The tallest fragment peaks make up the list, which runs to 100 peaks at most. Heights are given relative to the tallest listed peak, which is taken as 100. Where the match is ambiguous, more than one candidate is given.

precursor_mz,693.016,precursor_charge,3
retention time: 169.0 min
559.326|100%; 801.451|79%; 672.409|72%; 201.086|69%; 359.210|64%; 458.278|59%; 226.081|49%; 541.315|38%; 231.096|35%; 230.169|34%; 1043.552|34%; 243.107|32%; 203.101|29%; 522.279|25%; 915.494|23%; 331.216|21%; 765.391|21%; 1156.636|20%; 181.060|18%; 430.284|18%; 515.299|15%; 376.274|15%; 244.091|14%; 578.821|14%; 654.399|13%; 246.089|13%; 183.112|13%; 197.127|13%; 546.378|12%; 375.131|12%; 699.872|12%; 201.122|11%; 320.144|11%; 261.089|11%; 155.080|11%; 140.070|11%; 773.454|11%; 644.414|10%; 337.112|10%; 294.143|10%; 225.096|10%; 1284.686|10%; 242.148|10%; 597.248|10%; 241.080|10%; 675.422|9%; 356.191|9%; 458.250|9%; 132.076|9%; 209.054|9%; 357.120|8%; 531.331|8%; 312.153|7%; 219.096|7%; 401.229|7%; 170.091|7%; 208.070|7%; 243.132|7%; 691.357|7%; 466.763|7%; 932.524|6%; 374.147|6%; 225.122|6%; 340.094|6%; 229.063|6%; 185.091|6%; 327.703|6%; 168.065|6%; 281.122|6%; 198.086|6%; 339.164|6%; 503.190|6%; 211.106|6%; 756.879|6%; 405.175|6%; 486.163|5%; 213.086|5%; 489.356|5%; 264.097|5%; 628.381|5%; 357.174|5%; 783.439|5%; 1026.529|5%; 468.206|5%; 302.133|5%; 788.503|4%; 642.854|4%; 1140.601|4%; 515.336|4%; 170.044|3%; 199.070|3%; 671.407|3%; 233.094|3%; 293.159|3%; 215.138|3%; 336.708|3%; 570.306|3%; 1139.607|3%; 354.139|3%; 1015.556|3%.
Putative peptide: [+229.1629]-EVTLENQLQNMEVTEA
Confidence in the match: high
Calculated monoisotopic mass: 2076.0248 Da; Intensity explained: 72%; Cleavages seen: 11 of 15; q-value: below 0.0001; Protein match: Serine--tRNA ligase, cytoplasmic (Sars1, Q6P799); Organism: Rattus norvegicus; Measured neutral mass: 2076.026 Da
Interpreted peaks: 183.112 = int VT-H2O | 197.127 = int TL-H2O | 201.086 = y2-H2O | 201.122 = int VT | 203.101 = int TE-CO | 213.086 = int TE-H2O | 215.138 = int TL | 219.096 = y2 | 225.122 = int LE-H2O | 226.081 = int EN-H2O | 230.169 = intact tag | 231.096 = int TE | 233.094 = int ME-CO | 242.148 = int QL | 243.107 = int NQ | 243.132 = int LE | 244.091 = int EN | 246.089 = int NM | 261.089 = int ME | 302.133 = y3-H2O | 320.144 = y3 | 331.216 = a1 | 339.164 = int LEN-H2O | 356.191 = int NQL | 357.120 = int NME-H2O | 357.174 = int LEN | 359.210 = b1 | 374.147 = int QNM | 375.131 = int NME | 430.284 = a2 | 458.278 = b2 | 503.190 = int QNME | 531.331 = a3 | 541.315 = b3-H2O | 559.326 = b3 | 644.414 = a4 | 654.399 = b4-H2O | 672.409 = b4 | 773.454 = a5 | 783.439 = b5-H2O | 801.451 = b5 | 915.494 = b6 | 1015.556 = a7 | 1026.529 = b7-NH3 | 1043.552 = b7 | 1139.607 = b8-NH3 | 1156.636 = b8 | 1284.686 = b9

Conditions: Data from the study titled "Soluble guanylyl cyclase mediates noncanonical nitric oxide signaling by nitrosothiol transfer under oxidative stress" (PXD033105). Species listed for the study: Mus musculus and Rattus norvegicus. The digest was prepared with trypsin. Spectrometer: Q Exactive HF.